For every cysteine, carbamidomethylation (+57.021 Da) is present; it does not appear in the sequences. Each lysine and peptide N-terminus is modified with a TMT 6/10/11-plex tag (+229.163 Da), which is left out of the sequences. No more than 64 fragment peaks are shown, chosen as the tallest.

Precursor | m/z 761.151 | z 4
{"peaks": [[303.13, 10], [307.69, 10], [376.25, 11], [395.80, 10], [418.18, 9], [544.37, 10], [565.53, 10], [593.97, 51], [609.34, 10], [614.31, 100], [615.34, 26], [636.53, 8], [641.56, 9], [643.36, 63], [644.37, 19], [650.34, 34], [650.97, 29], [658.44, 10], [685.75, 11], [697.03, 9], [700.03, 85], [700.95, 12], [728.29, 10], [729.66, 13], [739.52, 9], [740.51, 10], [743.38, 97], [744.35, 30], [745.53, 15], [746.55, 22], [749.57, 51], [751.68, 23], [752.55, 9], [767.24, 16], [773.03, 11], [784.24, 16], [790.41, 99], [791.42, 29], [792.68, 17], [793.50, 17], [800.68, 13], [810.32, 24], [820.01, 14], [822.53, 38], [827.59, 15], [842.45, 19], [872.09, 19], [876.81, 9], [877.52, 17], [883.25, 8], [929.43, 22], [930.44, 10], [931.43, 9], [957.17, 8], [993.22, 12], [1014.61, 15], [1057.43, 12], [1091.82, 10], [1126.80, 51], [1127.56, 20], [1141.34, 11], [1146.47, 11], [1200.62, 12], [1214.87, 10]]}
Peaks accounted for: 303.13: y2 | 307.69: y5^2+ | 418.18: y3 | 544.37: b3 | 593.97: b9^2+ | 614.31: y5 | 615.34: y5 isotope | 636.53: y11^2+ | 643.36: b4 | 644.37: b4 isotope | 650.34: b10^2+ | 700.03: b11^2+ | 729.66: y13^2+ | 743.38: y6 | 744.35: y6 isotope | 749.57: b12^2+ | 773.03: y14^2+ | 790.41: b5 | 791.42: b5 isotope | 822.53: y15^2+ | 827.59: b14-H2O^2+ | 842.45: y7 | 872.09: y16^2+ | 929.43: y8 | 930.44: y8 isotope | 957.17: y18^2+ | 993.22: b17^2+ | 1057.43: y9 | 1126.80: y21^2+ | 1214.87: b21^2+
Proposed sequence: DQAVFPQNGLVVSSVDVQSVEPVDQR, 0.99
Modifications: only the fixed ones | Chemical formula: C129[13C]4H214N35[15N]O45 | Calculated monoisotopic mass: 3040.5668 Da | Matched intensity: 68% | Backbone bonds with an ion: 17 of 25 | Order taken from the database: D1-A3, P6-N8, S14-V15, D16-V17, P22-V23, Q25-R26

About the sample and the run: Species: Homo sapiens. The enzyme used for digestion was trypsin. How were the spectra acquired? On Orbitrap Fusion, using CID. Expect fragment mass errors of up to 0.5 m/z.